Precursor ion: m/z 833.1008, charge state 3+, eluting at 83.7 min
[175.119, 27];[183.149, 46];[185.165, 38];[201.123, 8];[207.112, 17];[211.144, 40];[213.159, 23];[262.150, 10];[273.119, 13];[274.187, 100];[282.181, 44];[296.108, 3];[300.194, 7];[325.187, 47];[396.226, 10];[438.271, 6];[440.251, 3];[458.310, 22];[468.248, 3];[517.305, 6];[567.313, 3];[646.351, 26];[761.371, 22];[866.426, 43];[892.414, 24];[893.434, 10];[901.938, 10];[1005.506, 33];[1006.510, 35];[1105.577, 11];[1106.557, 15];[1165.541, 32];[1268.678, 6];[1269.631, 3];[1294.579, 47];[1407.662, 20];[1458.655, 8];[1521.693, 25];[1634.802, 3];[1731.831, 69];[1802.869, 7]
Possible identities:
* VLSANPLAPLNIEC[Carbamidomethyl]LMDEKDVR 99%
Mods: carbamidomethylation on C14; Elemental formula: C107H181N29O35S2; Calculated monoisotopic mass: 2496.2716 Da; Mass error: +3.6 ppm; Share of listed intensity explained: 89%; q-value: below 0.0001; Neutral mass: 2496.281 Da; Residues whose order the peaks leave open: V1-L2, A4-L7, K19-D20
Peak identities: 175.119 is y1; 183.149 is int. PL-CO; 185.165 is a2; 201.123 is int. LS; 211.144 is int. PL; 213.159 is b2; 273.119 is int. SAN; 274.187 is y2; 282.181 is b3-H2O; 300.194 is b3; 325.187 is int. NPL; 396.226 is int. ANPL; 438.271 is int. PLNI; 468.248 is b5-NH3; 517.305 is y4; 567.313 is int. PLNIE; 646.351 is y5; 761.371 is y6; 866.426 is y14++; 892.414 is y7; 893.434 is y15-NH3++; 901.938 is y15++; 1005.506 is y8; 1006.510 is y8 13C; 1165.541 is y9; 1294.579 is y10; 1407.662 is y11; 1521.693 is y12; 1634.802 is y13; 1731.831 is y14; 1802.869 is y15

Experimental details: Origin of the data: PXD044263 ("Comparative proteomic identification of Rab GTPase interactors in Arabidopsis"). The origin of the sample is Arabidopsis thaliana. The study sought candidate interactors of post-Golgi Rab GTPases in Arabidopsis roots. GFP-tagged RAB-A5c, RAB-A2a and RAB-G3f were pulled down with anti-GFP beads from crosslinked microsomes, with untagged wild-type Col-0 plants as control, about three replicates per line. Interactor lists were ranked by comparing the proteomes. Conditions of this sample: strain: Col-0; material: roots; treatment: naphthyl acetic acid; dose: 5 µM; time: 3 days after treatment (17 days growth); medium: 0.3x Murashige and Skoog, 1% sucrose, liquid; extract: anti-GFP co-immunoprecipitation of crosslinked microsomes. For digestion, trypsin was used. Acquisition instrument: Q Exactive.